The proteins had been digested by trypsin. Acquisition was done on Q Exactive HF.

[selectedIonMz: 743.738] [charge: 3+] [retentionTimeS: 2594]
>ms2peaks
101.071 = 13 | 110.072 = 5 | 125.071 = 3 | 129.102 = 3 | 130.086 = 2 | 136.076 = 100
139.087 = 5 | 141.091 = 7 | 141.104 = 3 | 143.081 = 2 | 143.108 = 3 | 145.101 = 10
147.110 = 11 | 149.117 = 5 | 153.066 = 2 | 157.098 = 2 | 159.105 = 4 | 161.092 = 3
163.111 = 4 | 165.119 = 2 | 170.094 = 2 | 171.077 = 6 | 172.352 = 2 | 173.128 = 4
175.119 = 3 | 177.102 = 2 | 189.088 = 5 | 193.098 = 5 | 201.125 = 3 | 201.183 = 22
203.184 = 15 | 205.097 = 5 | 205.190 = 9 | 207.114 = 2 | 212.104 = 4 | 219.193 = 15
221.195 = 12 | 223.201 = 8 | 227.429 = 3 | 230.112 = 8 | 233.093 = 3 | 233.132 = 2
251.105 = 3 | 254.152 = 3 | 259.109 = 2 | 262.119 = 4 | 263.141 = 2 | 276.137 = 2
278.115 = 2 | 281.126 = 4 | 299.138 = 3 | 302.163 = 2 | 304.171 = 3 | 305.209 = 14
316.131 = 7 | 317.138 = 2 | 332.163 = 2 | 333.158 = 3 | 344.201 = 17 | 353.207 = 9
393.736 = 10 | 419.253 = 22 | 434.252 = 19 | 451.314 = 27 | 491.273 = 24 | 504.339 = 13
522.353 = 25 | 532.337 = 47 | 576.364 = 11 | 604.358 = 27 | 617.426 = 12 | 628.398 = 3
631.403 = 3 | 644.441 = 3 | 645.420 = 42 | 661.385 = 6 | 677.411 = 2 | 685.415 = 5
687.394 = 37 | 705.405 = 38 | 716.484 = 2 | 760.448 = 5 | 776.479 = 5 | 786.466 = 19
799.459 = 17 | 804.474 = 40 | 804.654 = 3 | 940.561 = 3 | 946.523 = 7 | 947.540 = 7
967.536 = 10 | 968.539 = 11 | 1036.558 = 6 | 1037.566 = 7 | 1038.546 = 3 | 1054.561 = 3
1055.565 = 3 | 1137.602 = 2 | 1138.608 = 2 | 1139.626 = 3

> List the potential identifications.
[+304.2054]-EGITVYSTQFGGYAK[+304.2054]
Match probability: 0.99

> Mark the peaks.
immonium Q: 101.071
immonium Y: 136.076
ST-CO internal: 161.092
ST-H2O internal: 171.077
FG-CO internal: 177.102
ST internal: 189.088
FG internal: 205.097
TQ-H2O internal: 212.104
TQ internal: 230.112
FGG internal: 262.119
GGY internal: 278.115
intact tag: 305.209
b(1): 434.252
y(1): 451.314
b(2): 491.273
y(2)-H2O: 504.339
y(2): 522.353
a(3): 576.364
b(3): 604.358
a(4): 677.411
y(3): 685.415
b(4)-H2O: 687.394
b(4): 705.405
a(5): 776.479
b(5)-H2O: 786.466
y(5): 799.459
b(5): 804.474
y(6): 946.523
b(6): 967.536
b(6) M+1: 968.539
b(7)-H2O: 1036.558
b(7)-H2O M+1: 1037.566
b(7): 1054.561
b(7) M+1: 1055.565
b(8)-H2O: 1137.602
b(8)-H2O M+1: 1138.608

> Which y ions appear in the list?
y1, y2, y3, y5 and y6.

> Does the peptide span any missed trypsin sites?
No, none.